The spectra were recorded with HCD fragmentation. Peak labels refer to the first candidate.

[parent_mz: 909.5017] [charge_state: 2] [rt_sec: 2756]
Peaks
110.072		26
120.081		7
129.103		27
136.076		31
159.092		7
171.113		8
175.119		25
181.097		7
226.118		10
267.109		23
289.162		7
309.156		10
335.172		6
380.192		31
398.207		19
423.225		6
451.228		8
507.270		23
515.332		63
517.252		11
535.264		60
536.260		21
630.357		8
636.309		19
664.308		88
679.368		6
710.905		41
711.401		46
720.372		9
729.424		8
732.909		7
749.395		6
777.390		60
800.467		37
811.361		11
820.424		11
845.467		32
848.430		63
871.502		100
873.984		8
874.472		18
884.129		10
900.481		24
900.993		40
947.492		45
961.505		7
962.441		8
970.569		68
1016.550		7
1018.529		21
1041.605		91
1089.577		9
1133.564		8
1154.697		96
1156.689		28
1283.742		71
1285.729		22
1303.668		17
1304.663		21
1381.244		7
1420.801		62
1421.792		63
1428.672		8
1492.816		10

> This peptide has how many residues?
18 residues long.

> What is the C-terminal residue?
Arginine, symbol R.

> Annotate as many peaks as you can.
y1 +R 175.119 | y2 +N 289.162 | y4 +LL 515.332 | y5 +D 630.357 | y6 +V 729.424 | y7 +A 800.467 | y8 +A 871.502 | y9 +V 970.569 | y10 +A 1041.605 | y11 +L 1154.697 | y12 +E 1283.742 | y13 +H 1420.801 | y13++ 710.905 | y16++ +PTA 845.467 | y17++ +G 873.984 | b3 +AGP 226.118 | b5 +TA 398.207 | b6 +H 535.264 | b7 +E 664.308 | b8 +L 777.390 | b9 +A 848.430 | b10 +V 947.492 | b11 +A 1018.529 | b12 +A 1089.577 | b14 +VD 1303.668 | y6-H2O 711.401 | b4-H2O 309.156 | b5-H2O 380.192 | b6-H2O 517.252 | a6 507.270 | a7 636.309 | a8 749.395 | p-H2O++ 900.481 | p-NH3++ 900.993 | int(AV) 171.113 | int(HE) 267.109 | int(AHEL) 451.228 | imm. H 110.072 | b14 M+1 1304.663

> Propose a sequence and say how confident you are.
AGPTAHELAVAAVDLLNR (0.99)